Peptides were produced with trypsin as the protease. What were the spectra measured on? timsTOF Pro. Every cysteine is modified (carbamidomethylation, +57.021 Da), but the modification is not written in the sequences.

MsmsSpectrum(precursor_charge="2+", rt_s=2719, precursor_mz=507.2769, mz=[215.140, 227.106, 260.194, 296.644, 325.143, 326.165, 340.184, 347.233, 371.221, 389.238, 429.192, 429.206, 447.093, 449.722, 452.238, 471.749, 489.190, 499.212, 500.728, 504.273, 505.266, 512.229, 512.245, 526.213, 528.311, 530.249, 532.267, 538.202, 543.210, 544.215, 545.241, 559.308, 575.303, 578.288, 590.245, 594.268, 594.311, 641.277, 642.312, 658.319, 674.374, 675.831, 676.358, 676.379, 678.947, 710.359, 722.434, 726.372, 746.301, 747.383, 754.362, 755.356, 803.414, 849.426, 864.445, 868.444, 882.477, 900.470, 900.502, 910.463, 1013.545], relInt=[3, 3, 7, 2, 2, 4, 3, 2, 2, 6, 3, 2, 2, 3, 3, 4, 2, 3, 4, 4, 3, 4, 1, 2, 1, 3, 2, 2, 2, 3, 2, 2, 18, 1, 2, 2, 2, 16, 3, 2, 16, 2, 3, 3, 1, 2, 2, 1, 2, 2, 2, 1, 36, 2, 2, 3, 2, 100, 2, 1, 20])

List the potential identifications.
LPEVADEIK
How sure: 0.99
Not ruled out: none in contention

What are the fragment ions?
y2 at 260.194, y3 at 389.238, y4 at 504.273, y5 at 575.303, y6 at 674.374, y7 at 803.414, y8 at 900.470, b3 at 340.184, b7 at 754.362, b8-H2O at 849.426, prec at 1013.545, int(PEVADE) at 641.277

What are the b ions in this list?
b3 and b7.

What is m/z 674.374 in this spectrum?
mz=674.374; ion=y6; description=the last 6 residues (VADEIK), charge 1+